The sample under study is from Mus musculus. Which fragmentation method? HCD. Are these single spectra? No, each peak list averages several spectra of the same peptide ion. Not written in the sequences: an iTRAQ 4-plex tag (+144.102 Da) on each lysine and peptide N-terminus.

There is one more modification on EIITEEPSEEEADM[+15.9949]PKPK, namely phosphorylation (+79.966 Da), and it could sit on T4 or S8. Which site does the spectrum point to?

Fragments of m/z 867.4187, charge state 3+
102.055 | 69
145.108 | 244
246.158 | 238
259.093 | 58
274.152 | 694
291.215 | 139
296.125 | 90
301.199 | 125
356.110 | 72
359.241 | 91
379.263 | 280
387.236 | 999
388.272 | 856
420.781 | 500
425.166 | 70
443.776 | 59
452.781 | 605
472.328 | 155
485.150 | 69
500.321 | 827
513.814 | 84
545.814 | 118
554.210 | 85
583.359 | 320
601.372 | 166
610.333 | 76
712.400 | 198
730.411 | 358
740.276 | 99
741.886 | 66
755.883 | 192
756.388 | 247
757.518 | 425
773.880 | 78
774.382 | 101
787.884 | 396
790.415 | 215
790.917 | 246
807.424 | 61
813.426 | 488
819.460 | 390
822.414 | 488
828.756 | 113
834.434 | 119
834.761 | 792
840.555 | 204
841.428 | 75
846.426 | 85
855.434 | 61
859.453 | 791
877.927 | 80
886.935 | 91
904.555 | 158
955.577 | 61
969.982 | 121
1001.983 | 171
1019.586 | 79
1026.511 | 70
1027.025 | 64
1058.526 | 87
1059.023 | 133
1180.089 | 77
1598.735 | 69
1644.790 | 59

S8 bears the modification, and the peptide is EIITEEPS[+79.9663]EEEADM[+15.9949]PKPK. The ions b4+ at 601.372, b5+ at 730.411 and b6+ at 859.453 fit S8 and not T4.

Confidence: confident
Fragment matches: 102.055 [Imm-E], 145.108 [tag ion], 246.158 [a1+], 259.093 [int EE], 274.152 [b1+], 291.215 [y1+], 359.241 [a2+], 379.263 [y4++], 387.236 [b2+], 388.272 [y2+], 420.781 [y5-CH4SO++], 452.781 [y5++], 472.328 [a3+], 500.321 [b3+], 513.814 [y7-CH4SO++], 545.814 [y7++], 583.359 [b4-H2O+], 601.372 [b4+], 610.333 [y8++], 712.400 [b5-H2O+], 730.411 [b5+], 757.518 [y4+], 773.880 [y11-H3PO4++], 774.382 [y11-H3PO4++ M+1], 822.414 [y12-H3PO4++], 834.761 [p-H3PO4+++], 840.555 [y5-CH4SO+], 859.453 [b6+], 886.935 [y13-H3PO4++], 904.555 [y5+], 955.577 [y6-CH4SO+], 1001.983 [y15-H3PO4++], 1019.586 [y6+], 1058.526 [y16-H3PO4++], 1059.023 [y16-H3PO4++ M+1], 1598.735 [b13-H3PO4+]